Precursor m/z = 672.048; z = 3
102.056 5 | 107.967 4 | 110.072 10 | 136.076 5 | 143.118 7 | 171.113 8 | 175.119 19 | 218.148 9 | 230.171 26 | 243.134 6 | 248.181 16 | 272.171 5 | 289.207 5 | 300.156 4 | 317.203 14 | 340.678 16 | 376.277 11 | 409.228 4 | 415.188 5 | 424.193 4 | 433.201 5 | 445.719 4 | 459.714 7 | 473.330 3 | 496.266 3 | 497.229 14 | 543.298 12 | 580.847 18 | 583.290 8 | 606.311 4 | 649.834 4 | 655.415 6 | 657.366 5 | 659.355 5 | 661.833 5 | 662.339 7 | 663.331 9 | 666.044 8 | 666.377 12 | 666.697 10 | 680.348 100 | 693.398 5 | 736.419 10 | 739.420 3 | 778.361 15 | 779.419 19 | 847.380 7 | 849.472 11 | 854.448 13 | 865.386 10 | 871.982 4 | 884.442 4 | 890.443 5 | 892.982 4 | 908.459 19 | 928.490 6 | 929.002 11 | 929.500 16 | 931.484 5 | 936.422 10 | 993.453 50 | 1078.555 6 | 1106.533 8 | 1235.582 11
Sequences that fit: {"(+229.16)-SPEPVDTTSEIK(+229.16)PR": 0.90}
PTMs: a TMT 6/10/11-plex tag on the N-terminus and a TMT 6/10/11-plex tag on K12 | Share of listed intensity explained: 24% | Backbone bonds with an ion: 6 of 13 | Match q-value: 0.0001 | Protein's organism: Rattus norvegicus | Observed mass: 2013.122 Da | Residues whose order the peaks leave open: P2-E3, P4-V5, T7-K12
Fragment annotation: y1 at 175.119 | y2 at 272.171 | y8++ at 580.847 | y11++ at 736.419 | y13++ at 849.472 | b1 at 317.203 | b3 at 543.298 | b5 at 739.420 | b6 at 854.448 | b12++ at 871.982 | a1 at 289.207 | precursor-H2O+++ at 666.044 | precursor-NH3+++ at 666.377 | imm(E) at 102.056 | cleaved tag at 230.171
Probable second peptide in the scan: (+229.16)-SMGTGDSAGLEVPSSPHR (3+, m/z 672.00): y3 at 409.228 | y4 at 496.266 | b4 at 606.311 | b5 at 663.331 | y6 at 680.348 | b6 at 778.361 | y7 at 779.419 | y8 at 908.459 | b9 at 993.453 | b10 at 1106.533 | b11 at 1235.582

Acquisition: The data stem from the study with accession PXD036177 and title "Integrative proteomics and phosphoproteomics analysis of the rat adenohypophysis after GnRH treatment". In terms of species, the sample is from Rattus norvegicus. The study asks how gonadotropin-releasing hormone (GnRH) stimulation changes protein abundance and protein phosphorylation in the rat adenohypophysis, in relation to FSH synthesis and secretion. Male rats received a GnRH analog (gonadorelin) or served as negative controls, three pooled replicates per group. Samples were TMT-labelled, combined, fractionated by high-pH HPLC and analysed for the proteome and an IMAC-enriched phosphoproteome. Proteolysis: trypsin. The peptide ions were fragmented by HCD; the mass spectrometer was Q Exactive HF.